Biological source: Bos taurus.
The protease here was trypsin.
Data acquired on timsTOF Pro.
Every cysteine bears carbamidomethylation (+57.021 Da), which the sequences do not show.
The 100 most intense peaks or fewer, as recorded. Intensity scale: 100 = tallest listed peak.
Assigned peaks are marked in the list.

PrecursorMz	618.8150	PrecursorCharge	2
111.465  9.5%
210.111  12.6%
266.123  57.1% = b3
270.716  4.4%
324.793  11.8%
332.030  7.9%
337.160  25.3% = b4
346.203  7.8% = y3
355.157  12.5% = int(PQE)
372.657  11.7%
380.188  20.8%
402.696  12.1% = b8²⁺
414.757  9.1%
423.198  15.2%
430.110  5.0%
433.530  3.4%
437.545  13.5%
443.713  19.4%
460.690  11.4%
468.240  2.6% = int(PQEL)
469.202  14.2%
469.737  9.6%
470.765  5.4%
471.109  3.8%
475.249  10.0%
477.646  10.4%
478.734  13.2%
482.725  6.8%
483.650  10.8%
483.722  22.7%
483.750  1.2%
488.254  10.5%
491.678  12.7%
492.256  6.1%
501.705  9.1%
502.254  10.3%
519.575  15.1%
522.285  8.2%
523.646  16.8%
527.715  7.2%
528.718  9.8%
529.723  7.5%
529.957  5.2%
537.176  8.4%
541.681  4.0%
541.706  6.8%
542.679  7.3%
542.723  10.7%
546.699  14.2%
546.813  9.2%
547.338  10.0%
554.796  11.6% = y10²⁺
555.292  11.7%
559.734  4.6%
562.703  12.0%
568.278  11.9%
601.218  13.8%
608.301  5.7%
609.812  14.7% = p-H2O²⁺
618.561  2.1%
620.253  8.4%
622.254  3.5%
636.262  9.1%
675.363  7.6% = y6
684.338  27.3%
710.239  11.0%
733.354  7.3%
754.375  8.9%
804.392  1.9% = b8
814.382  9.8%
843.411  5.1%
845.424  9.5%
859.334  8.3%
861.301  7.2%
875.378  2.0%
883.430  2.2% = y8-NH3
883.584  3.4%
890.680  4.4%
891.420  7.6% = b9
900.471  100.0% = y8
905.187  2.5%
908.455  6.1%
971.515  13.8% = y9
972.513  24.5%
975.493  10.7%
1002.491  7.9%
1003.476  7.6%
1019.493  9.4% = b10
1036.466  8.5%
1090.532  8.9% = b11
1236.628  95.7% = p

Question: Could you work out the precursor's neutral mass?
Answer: The expression (m/z − 1.00728) × 2 evaluates to 1235.615 Da.

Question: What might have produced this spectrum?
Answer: GAHAPQELSQAK, high